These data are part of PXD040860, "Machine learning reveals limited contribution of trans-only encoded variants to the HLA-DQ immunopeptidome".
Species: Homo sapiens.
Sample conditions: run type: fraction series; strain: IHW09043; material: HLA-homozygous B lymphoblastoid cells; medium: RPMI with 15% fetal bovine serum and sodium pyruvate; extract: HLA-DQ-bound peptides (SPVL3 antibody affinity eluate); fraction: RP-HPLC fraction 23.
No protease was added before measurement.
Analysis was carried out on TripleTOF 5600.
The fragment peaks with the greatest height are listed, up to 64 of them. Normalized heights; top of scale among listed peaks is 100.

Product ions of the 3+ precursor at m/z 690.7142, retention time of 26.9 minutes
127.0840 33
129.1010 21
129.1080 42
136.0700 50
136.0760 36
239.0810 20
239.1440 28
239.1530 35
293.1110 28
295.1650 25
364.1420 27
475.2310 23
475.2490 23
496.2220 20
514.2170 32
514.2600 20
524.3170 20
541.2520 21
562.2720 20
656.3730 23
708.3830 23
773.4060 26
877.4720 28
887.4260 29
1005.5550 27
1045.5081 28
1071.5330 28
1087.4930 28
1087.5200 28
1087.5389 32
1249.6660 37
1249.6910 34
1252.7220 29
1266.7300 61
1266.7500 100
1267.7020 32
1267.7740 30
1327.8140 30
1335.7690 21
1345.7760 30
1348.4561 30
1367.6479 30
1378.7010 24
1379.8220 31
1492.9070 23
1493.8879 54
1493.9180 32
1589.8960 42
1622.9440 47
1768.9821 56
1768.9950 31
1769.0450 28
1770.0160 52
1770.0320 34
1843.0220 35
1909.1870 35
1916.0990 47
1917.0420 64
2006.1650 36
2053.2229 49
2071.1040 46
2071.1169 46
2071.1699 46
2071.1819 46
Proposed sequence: GPM[+15.9949]FELLPGESNKIPRLR [probable]
Chemical formula: C92H152N26O26S | Error: +5.6 ppm | Observed mass: 2069.121 Da | Residues the ladder does not order: G1-M3, F4-E5, P8-E10, S11-R18
Fragment matches: 127.0840 = a2 | 1087.5200 = b10 | 1249.6910 = y11-NH3 | 1266.7300 = y11 | 1379.8220 = y12 | 1492.9070 = y13 | 1493.9180 = y13 isotope | 1768.9950 = y15 | 1770.0160 = y15 isotope